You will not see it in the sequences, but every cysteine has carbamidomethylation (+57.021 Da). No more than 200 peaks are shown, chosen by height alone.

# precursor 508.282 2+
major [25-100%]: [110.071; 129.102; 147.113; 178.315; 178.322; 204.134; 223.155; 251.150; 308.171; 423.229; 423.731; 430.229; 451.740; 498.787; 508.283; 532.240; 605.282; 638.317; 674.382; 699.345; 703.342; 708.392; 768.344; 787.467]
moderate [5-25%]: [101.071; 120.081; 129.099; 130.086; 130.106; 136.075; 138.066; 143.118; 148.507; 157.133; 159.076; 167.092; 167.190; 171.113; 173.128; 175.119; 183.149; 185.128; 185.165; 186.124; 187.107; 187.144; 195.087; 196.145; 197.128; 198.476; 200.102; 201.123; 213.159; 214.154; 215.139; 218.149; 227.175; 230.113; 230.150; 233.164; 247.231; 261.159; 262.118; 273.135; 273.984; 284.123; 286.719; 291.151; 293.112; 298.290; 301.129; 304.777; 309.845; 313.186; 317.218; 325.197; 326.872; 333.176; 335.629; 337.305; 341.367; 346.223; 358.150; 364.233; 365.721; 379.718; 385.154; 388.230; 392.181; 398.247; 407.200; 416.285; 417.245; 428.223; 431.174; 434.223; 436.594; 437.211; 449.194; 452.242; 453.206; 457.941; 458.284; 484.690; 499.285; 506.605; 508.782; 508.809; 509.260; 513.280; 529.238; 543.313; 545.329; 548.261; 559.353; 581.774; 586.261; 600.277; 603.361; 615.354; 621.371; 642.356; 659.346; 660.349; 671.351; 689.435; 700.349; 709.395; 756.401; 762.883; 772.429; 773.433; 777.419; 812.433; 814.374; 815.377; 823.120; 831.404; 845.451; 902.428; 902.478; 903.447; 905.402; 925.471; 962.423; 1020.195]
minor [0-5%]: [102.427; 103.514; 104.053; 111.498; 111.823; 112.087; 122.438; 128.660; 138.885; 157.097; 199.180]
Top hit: IGHYEVLGK - 85%; alternatively LGHYEVLGK - 10%
Mass alone cannot separate the I and L versions.
PTMs: none; Formula: C47H74N12O13; Matched intensity: 37%; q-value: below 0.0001; Measured neutral mass: 1014.549 Da; Order taken from the database: none
Peak identities, taking the likeliest candidate: y1 at 147.113, y2 at 204.134, y3 at 317.218, y4 at 416.285, y5 at 545.329, y6 at 708.392, y7 at 845.451, y7 2+ at 423.229, y8 at 902.478, y8 2+ at 451.740, b2 at 171.113, b3 at 308.171, b5 at 600.277, b6 at 699.345, b7 at 812.433, y1-H2O at 129.102, y1-NH3 at 130.086, y2-H2O at 186.124, y2-NH3 at 187.107, a2 at 143.118, a6 at 671.351, precursor 2+ at 508.283, GHY internal at 358.150, YEV internal at 392.181, HYEV internal at 529.238, imm. H at 110.071, imm. Y at 136.075, y1-H2O 13C at 130.106, y7 2+ 13C at 423.731, y8 2+ 13C at 452.242, precursor 2+ 13C at 508.782, b6 13C at 700.349, y6 13C at 709.395
Likely also present: HILVTGHYGCGGVR, 3+, precursor 509.26. Ions: y1 at 175.119, b2 at 251.150, b3 at 364.233, y4 at 388.230, y5 at 548.261, y6 at 605.282, b6 at 621.371, y7 at 768.344, y8 at 905.402, y9 at 962.423

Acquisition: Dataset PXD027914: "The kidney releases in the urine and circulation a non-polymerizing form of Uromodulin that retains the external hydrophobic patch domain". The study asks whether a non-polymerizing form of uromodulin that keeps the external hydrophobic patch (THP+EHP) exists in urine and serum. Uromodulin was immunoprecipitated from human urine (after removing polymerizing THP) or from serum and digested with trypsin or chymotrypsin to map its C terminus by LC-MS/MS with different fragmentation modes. Experimental condition: organism: Homo sapiens; method: Orbitrap Fusion Lumos, trypsin digest, EThcD. The proteins were cleaved with trypsin. The spectra were recorded with HCD fragmentation.